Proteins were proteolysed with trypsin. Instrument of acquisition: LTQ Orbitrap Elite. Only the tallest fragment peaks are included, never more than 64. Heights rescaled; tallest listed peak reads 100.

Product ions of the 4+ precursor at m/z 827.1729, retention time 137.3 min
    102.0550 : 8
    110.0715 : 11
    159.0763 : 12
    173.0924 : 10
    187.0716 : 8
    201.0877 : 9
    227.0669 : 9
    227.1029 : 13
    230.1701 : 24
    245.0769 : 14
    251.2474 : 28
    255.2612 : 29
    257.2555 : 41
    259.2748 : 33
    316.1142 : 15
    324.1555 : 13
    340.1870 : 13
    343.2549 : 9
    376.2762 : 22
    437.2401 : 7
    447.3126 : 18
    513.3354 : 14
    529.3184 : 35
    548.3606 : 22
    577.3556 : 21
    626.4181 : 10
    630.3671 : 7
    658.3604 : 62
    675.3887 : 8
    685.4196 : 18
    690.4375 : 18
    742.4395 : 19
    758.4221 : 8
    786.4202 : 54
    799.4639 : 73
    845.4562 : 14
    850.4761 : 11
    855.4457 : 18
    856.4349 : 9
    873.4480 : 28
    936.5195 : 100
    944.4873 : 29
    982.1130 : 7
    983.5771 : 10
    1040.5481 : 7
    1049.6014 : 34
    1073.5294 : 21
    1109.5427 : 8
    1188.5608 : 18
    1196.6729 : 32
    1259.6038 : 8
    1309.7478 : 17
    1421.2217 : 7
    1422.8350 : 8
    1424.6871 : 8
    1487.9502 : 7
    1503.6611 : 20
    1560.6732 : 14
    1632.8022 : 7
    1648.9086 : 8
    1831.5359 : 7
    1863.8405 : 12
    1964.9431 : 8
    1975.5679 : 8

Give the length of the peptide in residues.
It contains 27 residues.

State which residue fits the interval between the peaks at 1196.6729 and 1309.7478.
Observed difference: 113.0749. Matching residue: leucine or isoleucine (L/I). Residue mass: 113.0841.

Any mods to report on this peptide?
Modified: yes (a TMT 6/10/11-plex tag on the N-terminus and a TMT 6/10/11-plex tag on K27).

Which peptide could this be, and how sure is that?
[+229.1629]-IGEEQSAEDAEDGPPELLFIHGGHTAK[+229.1629] [0.99]

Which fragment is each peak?
y7 (936.5195), y6 (799.4639), b4 (658.3604), b5 (786.4202), b3 (529.3184), y8 (1049.6014), y9 (1196.6729), b7 (944.4873), b6 (873.4480), cleaved tag (230.1701), y3 (548.3606), y1 (376.2762), b8 (1073.5294), b12 (1503.6611), y5 (742.4395), y4 (685.4196), b9 (1188.5608), b6-H2O (855.4457), y2 (447.3126), y10 (1309.7478), internal GEE (316.1142), a6 (845.4562), internal ED (245.0769), b13 (1560.6732), internal PEL (340.1870), internal PE (227.1029), internal PPE (324.1555), internal SA (159.0763), imm(H) (110.0715), internal TA (173.0924), internal AE (201.0877), internal ED-H2O (227.0669), b1 (343.2549), a5 (758.4221), imm(E) (102.0550), internal GE (187.0716), b10 (1259.6038), y11 (1422.8350), internal PPEL (437.2401), a4 (630.3671)

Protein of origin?
Histone-binding protein RBBP4 (MGAL_10B079537, A0A8B6CKZ5), residues 560 to 586 (shared; other genes: 2).

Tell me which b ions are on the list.
b1, b3, b4, b5, b6, b7, b8, b9, b10, b12 and b13.

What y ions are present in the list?
y1, y2, y3, y4, y5, y6, y7, y8, y9, y10 and y11.